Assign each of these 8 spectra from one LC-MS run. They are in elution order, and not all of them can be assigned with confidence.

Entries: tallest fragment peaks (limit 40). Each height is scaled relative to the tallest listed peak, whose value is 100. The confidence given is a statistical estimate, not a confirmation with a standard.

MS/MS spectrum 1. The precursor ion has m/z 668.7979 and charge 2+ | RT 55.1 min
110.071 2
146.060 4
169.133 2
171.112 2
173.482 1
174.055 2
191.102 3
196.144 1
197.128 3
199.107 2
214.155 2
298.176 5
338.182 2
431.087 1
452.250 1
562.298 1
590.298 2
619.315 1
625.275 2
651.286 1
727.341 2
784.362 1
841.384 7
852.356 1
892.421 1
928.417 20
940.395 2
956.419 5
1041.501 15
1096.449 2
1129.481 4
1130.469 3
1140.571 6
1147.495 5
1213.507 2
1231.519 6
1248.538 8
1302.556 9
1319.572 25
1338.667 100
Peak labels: -
Possible sequences: no reliable match
Neutral mass: 1335.581 Da

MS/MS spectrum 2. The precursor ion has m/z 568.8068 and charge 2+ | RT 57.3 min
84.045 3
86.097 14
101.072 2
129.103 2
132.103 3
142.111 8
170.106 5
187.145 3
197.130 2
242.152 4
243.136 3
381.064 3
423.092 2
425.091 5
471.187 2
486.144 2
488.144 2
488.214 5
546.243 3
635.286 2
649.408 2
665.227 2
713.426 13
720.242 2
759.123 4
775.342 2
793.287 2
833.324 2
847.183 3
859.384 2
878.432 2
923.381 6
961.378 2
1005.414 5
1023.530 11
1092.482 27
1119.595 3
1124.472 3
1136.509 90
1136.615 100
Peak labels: -
Possible sequences: unidentified
Neutral mass: 1135.599 Da

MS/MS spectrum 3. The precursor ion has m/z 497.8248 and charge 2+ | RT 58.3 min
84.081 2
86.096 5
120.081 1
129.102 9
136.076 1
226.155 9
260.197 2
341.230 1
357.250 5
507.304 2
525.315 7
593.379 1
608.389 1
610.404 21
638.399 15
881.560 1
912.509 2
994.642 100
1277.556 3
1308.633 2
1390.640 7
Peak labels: 994.642 [prec], 610.404 [a6], 638.399 [b6], 525.315 [b5], 86.096 [L/I immonium], 357.250 [y3], 84.081 [K-NH3 immonium], 260.197 [y2], 507.304 [b5-H2O], 341.230 [b3]
Possible sequences: {"RALPSIPKL": "90%"}
PTMs: none
Chemical formula: C46H83N13O11
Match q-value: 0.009
Neutral mass: 993.635 Da

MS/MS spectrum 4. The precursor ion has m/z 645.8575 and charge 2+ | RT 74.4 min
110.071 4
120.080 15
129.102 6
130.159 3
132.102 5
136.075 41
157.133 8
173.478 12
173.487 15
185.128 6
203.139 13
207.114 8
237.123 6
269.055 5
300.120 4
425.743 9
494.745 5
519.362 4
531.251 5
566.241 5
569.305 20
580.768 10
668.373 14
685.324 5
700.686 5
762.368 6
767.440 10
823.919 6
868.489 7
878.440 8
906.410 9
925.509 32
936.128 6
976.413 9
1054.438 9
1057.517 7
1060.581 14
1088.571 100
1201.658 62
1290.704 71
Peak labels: 1088.571 [b10], 1290.704 [prec], 1201.658 [b11], 136.075 [Y immonium], 925.509 [b9], 569.305 [b5], 1060.581 [a10], 668.373 [b6], 203.139 [y2], 767.440 [b7], 425.743 [b8-H2O^2], 868.489 [b8], 185.128 [y2-H2O], 300.120 [internal PSD]
Possible sequences: {"RLPSDVVTGYLA": "99%"}
PTMs: none
Chemical formula: C58H95N15O18
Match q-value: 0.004
Neutral mass: 1289.700 Da

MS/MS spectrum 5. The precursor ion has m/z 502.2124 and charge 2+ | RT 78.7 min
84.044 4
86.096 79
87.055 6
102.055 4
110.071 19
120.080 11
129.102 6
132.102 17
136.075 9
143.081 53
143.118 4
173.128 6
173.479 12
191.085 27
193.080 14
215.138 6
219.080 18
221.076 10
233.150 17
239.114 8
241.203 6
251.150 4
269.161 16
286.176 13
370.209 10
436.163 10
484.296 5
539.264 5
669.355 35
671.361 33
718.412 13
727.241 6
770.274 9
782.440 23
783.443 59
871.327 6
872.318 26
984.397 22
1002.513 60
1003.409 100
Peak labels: -
Possible sequences: unassigned
Neutral mass: 1002.410 Da

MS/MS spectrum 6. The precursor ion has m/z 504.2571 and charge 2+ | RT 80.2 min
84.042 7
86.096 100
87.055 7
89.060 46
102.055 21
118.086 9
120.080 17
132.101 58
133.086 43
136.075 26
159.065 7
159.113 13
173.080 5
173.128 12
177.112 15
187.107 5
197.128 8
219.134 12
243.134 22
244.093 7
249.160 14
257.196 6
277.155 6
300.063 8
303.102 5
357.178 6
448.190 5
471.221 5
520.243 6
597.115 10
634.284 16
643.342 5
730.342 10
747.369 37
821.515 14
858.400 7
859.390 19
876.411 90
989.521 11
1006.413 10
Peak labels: 86.096 [L/I immonium], 876.411 [b8], 132.101 [y1], 747.369 [b7], 136.075 [Y immonium], 243.134 [y2-H2O], 102.055 [E immonium], 859.390 [b8-NH3], 634.284 [b6], 249.160 [a2], 730.342 [b7-NH3], 858.400 [b8-H2O], 244.093 [internal EN], 87.055 [N immonium], 520.243 [b5], 277.155 [b2], 357.178 [internal ENL]
Possible sequences: {"YLGGENLEL": "90%"}
PTMs: none
Chemical formula: C45H70N10O16
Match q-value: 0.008
Neutral mass: 1006.500 Da

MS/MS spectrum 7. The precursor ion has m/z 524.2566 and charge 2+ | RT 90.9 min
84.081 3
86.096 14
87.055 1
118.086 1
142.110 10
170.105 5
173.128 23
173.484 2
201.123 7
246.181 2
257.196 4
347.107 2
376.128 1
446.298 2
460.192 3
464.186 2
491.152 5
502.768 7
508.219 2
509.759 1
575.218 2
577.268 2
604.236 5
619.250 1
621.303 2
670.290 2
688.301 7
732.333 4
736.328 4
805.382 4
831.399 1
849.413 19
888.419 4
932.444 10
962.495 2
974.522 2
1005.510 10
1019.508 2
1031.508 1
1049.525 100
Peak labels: -
Possible sequences: unknown
Neutral mass: 1046.499 Da

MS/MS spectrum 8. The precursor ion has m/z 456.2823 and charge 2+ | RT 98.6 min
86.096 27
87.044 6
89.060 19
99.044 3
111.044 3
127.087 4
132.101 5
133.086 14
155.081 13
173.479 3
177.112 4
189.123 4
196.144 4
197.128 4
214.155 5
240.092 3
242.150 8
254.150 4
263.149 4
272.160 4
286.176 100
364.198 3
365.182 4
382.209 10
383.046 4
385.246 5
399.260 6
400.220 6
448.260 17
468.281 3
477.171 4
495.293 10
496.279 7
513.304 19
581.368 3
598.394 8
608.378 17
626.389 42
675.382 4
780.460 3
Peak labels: 286.176 [y3], 626.389 [b6], 86.096 [L/I immonium], 513.304 [b5], 608.378 [b6-H2O], 155.081 [internal PG], 382.209 [b4-H2O], 495.293 [b5-H2O], 242.150 [b2], 598.394 [a6], 496.279 [b5-NH3], 399.260 [y4], 400.220 [b4], 132.101 [y1], 214.155 [a2], 385.246 [internal LSAI], 272.160 [internal LSA], 189.123 [y2], 127.087 [internal PG-CO], 254.150 [internal LSA-H2O], 780.460 [b8]
Possible sequences: {"QLSAILPGL": "90%"}
PTMs: none
Chemical formula: C42H74N10O12
Neutral mass: 910.550 Da

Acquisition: The sample under study is from Homo sapiens. Experimental condition: run type: fraction series; strain: SK-N-MC expressing HLA-A*02:01; material: cells; health: Ewing sarcoma; treatment: untreated; extract: HLA class I peptides (bb7.2 immunoprecipitation); fraction: 3. Protease: none. Analysis was carried out on Orbitrap Fusion.